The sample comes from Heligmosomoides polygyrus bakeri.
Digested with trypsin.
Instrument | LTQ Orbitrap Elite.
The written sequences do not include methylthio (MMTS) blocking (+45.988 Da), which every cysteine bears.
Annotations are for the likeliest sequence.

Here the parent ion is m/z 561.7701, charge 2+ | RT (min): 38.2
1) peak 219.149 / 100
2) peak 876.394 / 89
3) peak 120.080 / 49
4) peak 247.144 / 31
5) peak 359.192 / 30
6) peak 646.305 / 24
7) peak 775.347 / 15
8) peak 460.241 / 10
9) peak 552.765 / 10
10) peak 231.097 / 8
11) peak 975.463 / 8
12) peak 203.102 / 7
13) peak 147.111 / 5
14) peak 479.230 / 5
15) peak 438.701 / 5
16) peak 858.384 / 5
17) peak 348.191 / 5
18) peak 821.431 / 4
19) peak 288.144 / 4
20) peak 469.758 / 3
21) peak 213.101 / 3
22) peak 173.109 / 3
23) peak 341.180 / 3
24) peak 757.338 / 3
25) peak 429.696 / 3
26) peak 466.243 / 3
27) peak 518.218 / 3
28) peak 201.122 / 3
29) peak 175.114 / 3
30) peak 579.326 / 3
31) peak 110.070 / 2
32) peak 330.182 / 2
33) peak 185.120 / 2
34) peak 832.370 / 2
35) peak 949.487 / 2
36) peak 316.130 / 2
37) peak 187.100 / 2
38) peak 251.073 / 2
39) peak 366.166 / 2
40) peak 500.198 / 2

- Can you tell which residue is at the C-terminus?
  That is lysine (K).

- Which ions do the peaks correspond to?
  147.111 y1+ +K, 359.192 y3+ +PD, 460.241 y4+ +T, 646.305 y6+ +GE, 775.347 y7+ +E, 876.394 y8+ +T, 438.701 y8++, 975.463 y9+ +V, 247.144 b2+ +FV, 348.191 b3+ +T, 341.180 y3-H2O+, 757.338 y7-H2O+, 858.384 y8-H2O+, 429.696 y8-H2O++, 479.230 y9-H2O++, 330.182 b3-H2O+, 219.149 a2+, 552.765 precursor-H2O++, 201.122 internal VT, 203.102 internal TE-CO, 231.097 internal TE, 120.080 immonium F

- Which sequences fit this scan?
  FVTEGETPDK
Posterior probability: 99%

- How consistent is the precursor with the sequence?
  We calculate m/z 561.7693, so the error is +1.4 ppm.

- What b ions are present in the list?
  b2 and b3.

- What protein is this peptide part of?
  Transthyretin-like family protein (HPBE_LOCUS12857, A0A183FWM6), residues 107 to 116.

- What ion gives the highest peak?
  m/z 219.149 is labelled a2+, which refers to the first 2 residues (FV), charge 1+, minus CO.